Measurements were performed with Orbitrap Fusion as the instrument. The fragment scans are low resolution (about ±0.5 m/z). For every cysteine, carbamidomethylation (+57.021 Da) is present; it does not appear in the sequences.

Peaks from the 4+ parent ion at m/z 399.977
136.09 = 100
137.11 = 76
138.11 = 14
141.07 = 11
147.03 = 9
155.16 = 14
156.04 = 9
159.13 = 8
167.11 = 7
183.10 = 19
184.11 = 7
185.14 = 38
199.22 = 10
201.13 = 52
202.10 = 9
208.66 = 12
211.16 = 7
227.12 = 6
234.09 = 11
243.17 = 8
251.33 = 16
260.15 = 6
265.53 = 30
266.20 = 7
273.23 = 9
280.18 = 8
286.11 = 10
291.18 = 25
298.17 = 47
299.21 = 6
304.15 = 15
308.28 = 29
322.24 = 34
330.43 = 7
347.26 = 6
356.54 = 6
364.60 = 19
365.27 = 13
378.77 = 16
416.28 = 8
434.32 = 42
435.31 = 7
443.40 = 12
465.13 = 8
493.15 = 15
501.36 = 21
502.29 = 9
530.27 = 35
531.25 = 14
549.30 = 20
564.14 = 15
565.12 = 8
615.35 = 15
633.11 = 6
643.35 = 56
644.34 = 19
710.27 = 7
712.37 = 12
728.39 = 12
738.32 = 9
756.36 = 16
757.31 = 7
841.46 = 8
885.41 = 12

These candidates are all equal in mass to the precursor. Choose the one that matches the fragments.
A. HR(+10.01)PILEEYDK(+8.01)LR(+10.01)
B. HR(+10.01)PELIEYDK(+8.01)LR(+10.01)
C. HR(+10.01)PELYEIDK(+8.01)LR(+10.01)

B; HR(+10.01)PELIEYDK(+8.01)LR(+10.01). Matched b and y ions by option: 14 for A, 18 for B and 12 for C.

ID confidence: secure
Fragment ions:
- y1+ +R(+10.01), 185.14
- y2+ +L, 298.17
- y3+ +K(+8.01), 434.32
- y4+ +D, 549.30
- y5+ +Y, 712.37
- y6+ +E, 841.46
- b2+ +HR(+10.01), 304.15
- b3++ +P, 201.13
- b4+ +E, 530.27
- b4++, 265.53
- b5+ +L, 643.35
- b5++, 322.24
- b6+ +I, 756.36
- b6++, 378.77
- b7+ +E, 885.41
- b7++, 443.40
- y1-H2O+, 167.11
- y2-H2O+, 280.18
- y3-H2O+, 416.28
- b2-H2O+, 286.11
- a5+, 615.35
- imm(Y), 136.09
- y3+ 13C, 435.31
- b4+ 13C, 531.25
- b5+ 13C, 644.34
- b6+ 13C, 757.31